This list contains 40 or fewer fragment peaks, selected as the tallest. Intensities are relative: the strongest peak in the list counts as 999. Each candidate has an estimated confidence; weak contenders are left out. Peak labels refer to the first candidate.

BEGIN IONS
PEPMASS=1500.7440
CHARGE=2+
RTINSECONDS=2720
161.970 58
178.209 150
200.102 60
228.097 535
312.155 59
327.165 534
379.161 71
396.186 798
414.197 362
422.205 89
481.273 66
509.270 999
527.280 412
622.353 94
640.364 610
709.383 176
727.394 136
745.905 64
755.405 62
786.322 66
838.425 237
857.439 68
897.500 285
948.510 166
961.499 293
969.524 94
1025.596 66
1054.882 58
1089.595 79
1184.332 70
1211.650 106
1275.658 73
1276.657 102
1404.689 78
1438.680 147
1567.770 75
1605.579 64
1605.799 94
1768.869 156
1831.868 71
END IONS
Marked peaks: y3 (422.21), y8 (961.50), y9 (1089.60), y11 (1275.66), y12 (1404.69), y13 (1567.77), y15 (1831.87), b2 (228.10), b3 (327.17), b4 (414.20), b5 (527.28), b6 (640.36), b7 (727.39), b9 (969.52), y8-CH4SO (897.50), y9-CH4SO (1025.60), y11-CH4SO (1211.65), b4-H2O (396.19), b5-H2O (509.27), b6-H2O (622.35), b7-H2O (709.38), b8-H2O (838.43), a2 (200.10), y11 isotope (1276.66)
Suggested sequence: [Delta:H(2)C(2)]-SNVSLLSEISIYTYEGEKPLTEVM[Oxidation]QK
Estimated probability: 90%
Other contenders: none
Modifications: an acetaldehyde adduct on the N-terminus and oxidation on M24; Precursor mass error: -10.5 ppm; Share of listed intensity explained: 82%; Bond coverage: 14 of 25; Protein: Uncharacterized protein (Fjoh_2533, A5FGV6); Position in protein: 43-68; Measured neutral mass: 2999.473 Da; Order not shown by the fragments: S1-N2, E8-I9, S10-I11, Y12-T13, G16-E17, P19-V23, M24-K26

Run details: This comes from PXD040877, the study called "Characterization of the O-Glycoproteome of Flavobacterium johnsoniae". Sample from Flavobacterium johnsoniae UW101. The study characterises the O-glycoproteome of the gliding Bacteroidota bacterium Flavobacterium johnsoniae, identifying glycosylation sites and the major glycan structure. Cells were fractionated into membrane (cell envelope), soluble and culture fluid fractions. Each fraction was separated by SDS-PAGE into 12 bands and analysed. The digestion used trypsin. Measurements were performed with Orbitrap Fusion Lumos as the instrument.